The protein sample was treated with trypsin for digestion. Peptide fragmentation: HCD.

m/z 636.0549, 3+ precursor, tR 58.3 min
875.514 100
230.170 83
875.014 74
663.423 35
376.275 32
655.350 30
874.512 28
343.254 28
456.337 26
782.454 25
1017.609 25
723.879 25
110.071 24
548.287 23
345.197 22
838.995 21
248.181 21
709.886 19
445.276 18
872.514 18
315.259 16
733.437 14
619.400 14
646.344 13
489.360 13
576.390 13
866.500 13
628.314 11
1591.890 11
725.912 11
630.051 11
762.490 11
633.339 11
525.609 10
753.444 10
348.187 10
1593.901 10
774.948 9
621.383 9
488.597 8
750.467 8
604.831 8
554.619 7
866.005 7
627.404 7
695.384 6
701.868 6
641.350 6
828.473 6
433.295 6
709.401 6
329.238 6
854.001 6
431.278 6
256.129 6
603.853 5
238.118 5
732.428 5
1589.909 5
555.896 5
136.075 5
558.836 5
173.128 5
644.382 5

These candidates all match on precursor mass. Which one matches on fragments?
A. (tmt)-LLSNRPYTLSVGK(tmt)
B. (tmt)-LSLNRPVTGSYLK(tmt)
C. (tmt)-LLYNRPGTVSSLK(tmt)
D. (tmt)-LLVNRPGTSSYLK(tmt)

C = (tmt)-LLYNRPGTVSSLK(tmt).

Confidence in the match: very strong
Fragment assignments: y1 (376.275); y2 (489.360); y3 (576.390); y4 (663.423); y5 (762.490); y8 (1017.609); y10++ (644.382); y11++ (725.912); y12++ (782.454); b1 (343.254); b2 (456.337); b3 (619.400); b4 (733.437); b5++ (445.276); b11++ (709.401); b5-NH3 (872.514); a1 (315.259); prec-H2O+++ (630.051); int(PGT-H2O) (238.118); int(PGT) (256.129); Y immonium (136.075); whole tag (230.170)